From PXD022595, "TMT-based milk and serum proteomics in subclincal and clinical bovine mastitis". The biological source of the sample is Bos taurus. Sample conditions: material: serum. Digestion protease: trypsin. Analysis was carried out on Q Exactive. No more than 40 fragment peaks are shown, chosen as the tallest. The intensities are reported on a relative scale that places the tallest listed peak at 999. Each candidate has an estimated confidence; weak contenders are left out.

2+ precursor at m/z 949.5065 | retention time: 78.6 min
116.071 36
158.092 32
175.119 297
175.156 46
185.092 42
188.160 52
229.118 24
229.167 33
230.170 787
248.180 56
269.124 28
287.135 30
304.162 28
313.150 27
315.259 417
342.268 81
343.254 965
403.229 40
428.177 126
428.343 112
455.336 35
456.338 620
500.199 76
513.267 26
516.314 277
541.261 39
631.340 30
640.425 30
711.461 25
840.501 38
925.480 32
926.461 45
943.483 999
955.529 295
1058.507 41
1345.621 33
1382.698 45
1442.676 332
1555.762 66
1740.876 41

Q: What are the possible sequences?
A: [+229.1629]-IIPSAEDPSQDIVER
Conf.: confident, 99%

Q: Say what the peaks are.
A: 175.119 -> y1, 304.162 -> y2, 403.229 -> y3, 516.314 -> y4, 631.340 -> y5, 943.483 -> y8, 1058.507 -> y9, 1345.621 -> y12, 1442.676 -> y13, 1555.762 -> y14, 343.254 -> b1, 456.338 -> b2, 640.425 -> b4, 711.461 -> b5, 840.501 -> b6, 955.529 -> b7, 1382.698 -> b11, 158.092 -> y1-NH3, 287.135 -> y2-NH3, 925.480 -> y8-H2O, 926.461 -> y8-NH3, 315.259 -> a1, 428.343 -> a2, 185.092 -> PS internal, 229.118 -> DI internal, 313.150 -> PSQ internal, 428.177 -> DPSQ internal, 500.199 -> PSAED internal, 541.261 -> PSQDI internal, 230.170 -> whole tag

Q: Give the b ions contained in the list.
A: b1, b2, b4, b5, b6, b7 and b11.